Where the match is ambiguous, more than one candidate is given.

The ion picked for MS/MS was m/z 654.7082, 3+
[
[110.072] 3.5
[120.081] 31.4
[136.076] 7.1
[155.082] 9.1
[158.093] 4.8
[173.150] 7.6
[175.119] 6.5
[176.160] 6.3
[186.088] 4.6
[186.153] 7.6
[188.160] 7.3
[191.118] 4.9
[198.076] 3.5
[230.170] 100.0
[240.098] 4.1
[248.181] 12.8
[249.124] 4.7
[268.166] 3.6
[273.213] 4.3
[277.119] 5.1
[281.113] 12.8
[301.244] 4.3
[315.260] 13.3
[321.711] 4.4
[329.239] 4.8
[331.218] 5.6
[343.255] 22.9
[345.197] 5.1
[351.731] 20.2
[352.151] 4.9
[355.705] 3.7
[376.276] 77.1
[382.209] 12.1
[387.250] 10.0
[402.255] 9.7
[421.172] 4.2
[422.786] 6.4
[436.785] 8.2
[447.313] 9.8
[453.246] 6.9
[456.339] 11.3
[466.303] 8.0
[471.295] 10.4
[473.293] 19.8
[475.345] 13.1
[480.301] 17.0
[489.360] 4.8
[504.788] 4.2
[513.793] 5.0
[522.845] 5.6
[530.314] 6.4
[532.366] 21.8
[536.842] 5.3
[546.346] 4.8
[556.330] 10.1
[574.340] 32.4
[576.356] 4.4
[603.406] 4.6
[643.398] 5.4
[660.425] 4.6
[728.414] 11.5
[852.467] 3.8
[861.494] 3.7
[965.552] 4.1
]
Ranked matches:
- (+229.16)-TAATPGLNAFEQGVK(+229.16) (high)
Modified residues: a TMT 6/10/11-plex tag on the N-terminus and a TMT 6/10/11-plex tag on K15 | Formula: C82[13C]8H146N20[15N]2O26 | Theoretical neutral mass: 1961.0988 Da | Precursor error: +2.0 ppm | Share of listed intensity explained: 52% | Precursor neutral mass: 1961.103 Da | Stretches of unproven order: P5-G6, L7-E11
What each peak is: imm F = 120.081, tag ion = 230.170, internal PGL = 268.166, b1 = 331.218, y1 = 376.276, internal PGLN = 382.209, b2 = 402.255, internal PGLNA = 453.246, b3 = 473.293, y2 = 475.345, y3 = 532.366, a4 = 546.346, b4-H2O = 556.330, b4 = 574.340, y4-NH3 = 643.398, y4 = 660.425, b6 = 728.414

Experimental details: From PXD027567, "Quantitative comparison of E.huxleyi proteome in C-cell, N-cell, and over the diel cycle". The sample was taken from Emiliania huxleyi. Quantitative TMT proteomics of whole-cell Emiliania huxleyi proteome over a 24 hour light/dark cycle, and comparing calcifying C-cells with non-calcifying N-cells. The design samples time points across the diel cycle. The digestion used trypsin. Instrument = Q Exactive HF; fragmentation = HCD.